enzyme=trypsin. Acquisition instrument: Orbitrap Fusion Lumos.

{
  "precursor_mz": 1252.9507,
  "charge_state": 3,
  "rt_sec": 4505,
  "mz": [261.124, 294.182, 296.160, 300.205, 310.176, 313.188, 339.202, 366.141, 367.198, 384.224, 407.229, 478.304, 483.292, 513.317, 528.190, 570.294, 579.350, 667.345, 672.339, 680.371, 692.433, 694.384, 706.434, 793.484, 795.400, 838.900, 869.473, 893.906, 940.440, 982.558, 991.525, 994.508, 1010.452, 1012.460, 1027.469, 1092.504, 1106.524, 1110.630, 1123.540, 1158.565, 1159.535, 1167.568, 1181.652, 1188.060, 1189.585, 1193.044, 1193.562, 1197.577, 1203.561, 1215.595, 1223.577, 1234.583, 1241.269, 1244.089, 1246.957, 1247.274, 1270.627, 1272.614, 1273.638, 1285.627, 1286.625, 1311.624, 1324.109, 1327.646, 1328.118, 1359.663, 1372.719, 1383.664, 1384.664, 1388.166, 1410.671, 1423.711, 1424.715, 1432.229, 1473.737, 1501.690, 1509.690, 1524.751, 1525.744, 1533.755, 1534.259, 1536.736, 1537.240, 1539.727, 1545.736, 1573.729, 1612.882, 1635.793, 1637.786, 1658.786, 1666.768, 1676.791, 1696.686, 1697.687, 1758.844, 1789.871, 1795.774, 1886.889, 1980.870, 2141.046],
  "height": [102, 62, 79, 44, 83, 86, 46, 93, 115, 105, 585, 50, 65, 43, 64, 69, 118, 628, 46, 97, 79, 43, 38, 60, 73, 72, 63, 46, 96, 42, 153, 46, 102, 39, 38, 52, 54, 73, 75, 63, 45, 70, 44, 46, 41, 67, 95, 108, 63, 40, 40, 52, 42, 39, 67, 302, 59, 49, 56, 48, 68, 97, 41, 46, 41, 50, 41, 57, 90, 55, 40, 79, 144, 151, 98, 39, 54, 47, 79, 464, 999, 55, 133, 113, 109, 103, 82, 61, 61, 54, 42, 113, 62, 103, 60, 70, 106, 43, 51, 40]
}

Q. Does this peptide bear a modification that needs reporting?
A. Negative.

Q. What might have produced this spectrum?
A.
1. QIAAVKEELQYVSSEEYLHDINGSIGTDPYPYK [0.99]

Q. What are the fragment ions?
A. internal-PY (261.124); b3-NH3+ (296.160); y2+ (310.176); b3+ (313.188); b4-NH3+ (367.198); b4+ (384.224); y3+ (407.229); b5+ (483.292); y4+ (570.294); y5+ (667.345); y15++ (838.900); b8+ (869.473); y8+ (940.440); b9+ (982.558); y10-NH3+ (1123.540); b20-NH3++ (1158.565); y21++ (1193.044); y11+ (1197.577); precursor-H2O+++ (1246.957); precursor-NH3+++ (1247.274); y12+ (1311.624); y23++ (1324.109); y13+ (1424.715); b28-H2O++ (1536.736); b28-NH3++ (1537.240); y14+ (1539.727); b28++ (1545.736); y27++ (1573.729); y28++ (1637.786); y15-H2O+ (1658.786); y15+ (1676.791); y16+ (1789.871)

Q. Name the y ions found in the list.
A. y2, y3, y4, y5, y8, y11, y12, y13, y14, y15, y16, y21, y23, y27 and y28.

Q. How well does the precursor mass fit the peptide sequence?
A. The m/z calculates to 1252.9475, so the error is +2.6 ppm.

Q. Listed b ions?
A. b3, b4, b5, b8, b9 and b28.